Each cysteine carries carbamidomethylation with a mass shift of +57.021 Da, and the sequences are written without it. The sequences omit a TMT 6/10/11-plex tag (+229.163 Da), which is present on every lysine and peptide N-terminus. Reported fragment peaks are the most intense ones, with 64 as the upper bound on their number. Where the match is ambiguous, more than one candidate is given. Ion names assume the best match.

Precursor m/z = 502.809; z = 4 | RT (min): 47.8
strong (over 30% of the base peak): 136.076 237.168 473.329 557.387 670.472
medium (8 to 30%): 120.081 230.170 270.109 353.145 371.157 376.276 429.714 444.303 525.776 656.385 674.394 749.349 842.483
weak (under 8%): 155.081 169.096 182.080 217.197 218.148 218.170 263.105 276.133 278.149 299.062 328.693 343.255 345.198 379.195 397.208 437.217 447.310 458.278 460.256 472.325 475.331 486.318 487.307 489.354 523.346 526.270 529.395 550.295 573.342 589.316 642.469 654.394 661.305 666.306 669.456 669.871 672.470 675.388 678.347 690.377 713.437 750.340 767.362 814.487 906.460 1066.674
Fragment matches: y1 376.276; y2 473.329; y2^2 237.168; b1 343.255; b2 444.303; b3 557.387; b4 670.472; b8 1066.674; a3 529.395; int PG 155.081; int PGD 270.109; int TPGD 371.157; int PPTT 397.208; cleaved tag 230.170
Sequence: LTLLPPTTPGDTVPK
Match probability: 99%
Molecular formula: C87[13C]8H160N18[15N]2O26
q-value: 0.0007
Protein's organism: Rattus norvegicus
Residues whose order the peaks leave open: P5-T8, P9-V13

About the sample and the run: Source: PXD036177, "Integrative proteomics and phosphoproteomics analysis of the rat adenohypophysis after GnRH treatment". The origin of the sample is Rattus norvegicus. Recorded for this sample: material: adenohypophysis; multiplexed conditions: negative control and GnRH (gonadorelin) treated. Protein cleavage by trypsin. Mass spectrometer: Q Exactive HF. Fragmentation method: HCD.